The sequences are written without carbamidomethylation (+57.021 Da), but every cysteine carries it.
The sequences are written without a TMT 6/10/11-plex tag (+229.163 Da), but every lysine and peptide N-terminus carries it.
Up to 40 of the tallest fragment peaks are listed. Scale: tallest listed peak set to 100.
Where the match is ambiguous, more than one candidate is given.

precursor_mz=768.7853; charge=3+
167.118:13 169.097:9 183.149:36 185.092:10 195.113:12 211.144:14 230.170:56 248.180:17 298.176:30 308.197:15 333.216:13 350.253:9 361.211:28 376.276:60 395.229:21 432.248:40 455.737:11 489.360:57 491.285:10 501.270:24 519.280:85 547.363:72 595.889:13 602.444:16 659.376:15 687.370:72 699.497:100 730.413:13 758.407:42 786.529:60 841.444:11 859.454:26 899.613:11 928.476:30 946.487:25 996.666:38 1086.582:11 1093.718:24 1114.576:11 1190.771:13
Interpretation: MASPAATSPAPPPISPIIK (confidence 99%)
PTMs: only the fixed ones | Elemental formula: C100[13C]8H180N22[15N]2O28S | Calculated mass: 2303.3329 Da | Mass error: +0.5 ppm | Matched intensity: 98% | Protein: Cdc42 effector protein 1 (Cdc42ep1, A1A5P0) | Protein positions: 99-117 | Neutral mass: 2303.334 Da
Ions assigned: 699.497 [y4+], 519.280 [b3+], 687.370 [b5+], 547.363 [y8++], 786.529 [y5+], 376.276 [y1+], 489.360 [y2+], 230.170 [whole tag], 758.407 [b6+], 432.248 [b2+], 996.666 [y7+], 183.149 [PI-CO internal], 298.176 [PIS internal], 928.476 [b8-H2O+], 361.211 [b1+], 859.454 [b7+], 946.487 [b8+], 1093.718 [y8+], 501.270 [b3-H2O+], 395.229 [PPIS internal], 602.444 [y3+], 659.376 [a5+], 308.197 [PPI internal], 211.144 [PI internal], 730.413 [a6+], 333.216 [a1+], 167.118 [PP-CO internal], 595.889 [y9++], 1190.771 [y9+], 195.113 [PP internal], 841.444 [b7-H2O+], 1086.582 [a10+], 1114.576 [b10+], 899.613 [y6+], 491.285 [a3+], 185.092 [SP internal], 350.253 [y4++], 169.097 [PA internal]

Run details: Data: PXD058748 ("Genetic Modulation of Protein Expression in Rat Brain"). Origin (species): Rattus norvegicus. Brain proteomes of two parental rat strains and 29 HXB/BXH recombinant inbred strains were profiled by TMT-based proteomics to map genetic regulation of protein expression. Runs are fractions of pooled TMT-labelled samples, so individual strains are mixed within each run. Sample details: material: whole brain. The protease used was trypsin. MS2 spectra: HCD, acquired on Orbitrap Fusion.